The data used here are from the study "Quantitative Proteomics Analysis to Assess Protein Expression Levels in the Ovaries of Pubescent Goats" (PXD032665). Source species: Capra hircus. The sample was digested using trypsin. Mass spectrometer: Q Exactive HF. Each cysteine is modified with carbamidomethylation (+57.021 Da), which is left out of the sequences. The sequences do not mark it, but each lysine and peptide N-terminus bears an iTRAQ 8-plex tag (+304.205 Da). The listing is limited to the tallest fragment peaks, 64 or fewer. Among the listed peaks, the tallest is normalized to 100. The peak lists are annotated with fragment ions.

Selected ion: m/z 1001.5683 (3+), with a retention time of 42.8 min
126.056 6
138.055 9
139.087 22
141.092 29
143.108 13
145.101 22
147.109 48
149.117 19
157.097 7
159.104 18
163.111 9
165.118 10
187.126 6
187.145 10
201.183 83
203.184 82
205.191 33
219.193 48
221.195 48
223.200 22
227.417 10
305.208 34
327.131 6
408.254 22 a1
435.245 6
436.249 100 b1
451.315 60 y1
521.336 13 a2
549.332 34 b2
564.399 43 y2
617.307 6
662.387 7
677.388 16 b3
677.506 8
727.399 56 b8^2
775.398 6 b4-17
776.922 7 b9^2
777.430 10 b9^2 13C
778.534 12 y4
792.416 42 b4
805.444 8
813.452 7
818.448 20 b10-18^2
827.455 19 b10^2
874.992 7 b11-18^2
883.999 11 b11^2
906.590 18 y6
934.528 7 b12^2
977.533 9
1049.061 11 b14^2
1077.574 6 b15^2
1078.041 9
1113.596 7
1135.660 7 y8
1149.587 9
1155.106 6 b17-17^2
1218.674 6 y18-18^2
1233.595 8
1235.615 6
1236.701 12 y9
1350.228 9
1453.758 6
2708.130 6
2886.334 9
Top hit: MIQDGKGDVTITNDGATILK (near certain)
PTMs: only the fixed ones | Precursor mass error: -1.8 ppm | Backbone bonds with an ion: 14 of 19 | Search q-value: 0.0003 | Measured neutral mass: 3001.683 Da | Stretches of unproven order: G5-D8, N13-D14, T17-I18